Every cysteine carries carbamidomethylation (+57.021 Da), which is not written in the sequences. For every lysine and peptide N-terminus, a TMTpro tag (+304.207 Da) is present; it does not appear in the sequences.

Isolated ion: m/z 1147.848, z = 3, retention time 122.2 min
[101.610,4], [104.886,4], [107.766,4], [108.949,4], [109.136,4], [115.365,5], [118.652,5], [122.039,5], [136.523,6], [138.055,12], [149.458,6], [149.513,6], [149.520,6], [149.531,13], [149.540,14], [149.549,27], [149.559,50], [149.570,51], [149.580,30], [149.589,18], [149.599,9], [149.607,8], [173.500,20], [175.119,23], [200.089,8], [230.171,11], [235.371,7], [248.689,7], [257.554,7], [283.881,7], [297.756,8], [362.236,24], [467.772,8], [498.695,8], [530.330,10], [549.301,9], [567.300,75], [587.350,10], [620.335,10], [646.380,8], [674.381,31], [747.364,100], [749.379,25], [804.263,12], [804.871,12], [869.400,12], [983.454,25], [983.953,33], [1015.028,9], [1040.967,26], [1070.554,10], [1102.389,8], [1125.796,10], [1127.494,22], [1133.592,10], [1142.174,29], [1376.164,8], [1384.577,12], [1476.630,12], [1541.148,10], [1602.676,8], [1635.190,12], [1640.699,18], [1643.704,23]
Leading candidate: GPAGSPCEEGDDVEEDGTSDLRDEASSVTR
Confidence: 90%
Other candidates: none
Mods: only the fixed ones
Formula: C130[13C]7H218N38[15N]2O61S
Monoisotopic mass: 3440.5082 Da
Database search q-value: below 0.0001
Protein: Zinc finger CCCH domain-containing protein 18 (Zc3h18, Q0P678)
Position in protein: 88-117
Order not shown by the fragments: P2-A3, P6-D11, V13-E14, G17-D20, L21-D23, S26-T29
Identified fragments:
[101.610,4] [none], [104.886,4] [none], [107.766,4] [none], [108.949,4] [none], [109.136,4] [none], [115.365,5] [none], [118.652,5] [none], [122.039,5] [none], [136.523,6] [none], [138.055,12] [none], [149.458,6] [none], [149.513,6] [none], [149.520,6] [none], [149.531,13] [none], [149.540,14] [none], [149.549,27] [none], [149.559,50] [none], [149.570,51] [none], [149.580,30] [none], [149.589,18] [none], [149.599,9] [none], [149.607,8] [none], [173.500,20] [none], [175.119,23] [y1], [200.089,8] [none], [230.171,11] [none], [235.371,7] [none], [248.689,7] [none], [257.554,7] [none], [283.881,7] [none], [297.756,8] [none], [362.236,24] [b1], [467.772,8] [none], [498.695,8] [none], [530.330,10] [b3], [549.301,9] [y5], [567.300,75] [y10^2], [587.350,10] [b4], [620.335,10] [y6], [646.380,8] [a5], [674.381,31] [b5], [747.364,100] [y14^2], [749.379,25] [y7], [804.263,12] [none], [804.871,12] [y15^2], [869.400,12] [y16^2], [983.454,25] [y18^2], [983.953,33] [y18^2+i], [1015.028,9] [none], [1040.967,26] [y19^2], [1070.554,10] [none], [1102.389,8] [none], [1125.796,10] [none], [1127.494,22] [none], [1133.592,10] [y10], [1142.174,29] [precursor-17^3], [1376.164,8] [none], [1384.577,12] [y25^2], [1476.630,12] [b12], [1541.148,10] [none], [1602.676,8] [none], [1635.190,12] [none], [1640.699,18] [none], [1643.704,23] [none]

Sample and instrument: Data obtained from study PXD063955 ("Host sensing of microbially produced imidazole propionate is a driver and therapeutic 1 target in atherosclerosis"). Source organism: Mus musculus. The peptides come from proteins digested with trypsin. Fragmentation by HCD; spectra measured on Orbitrap Fusion.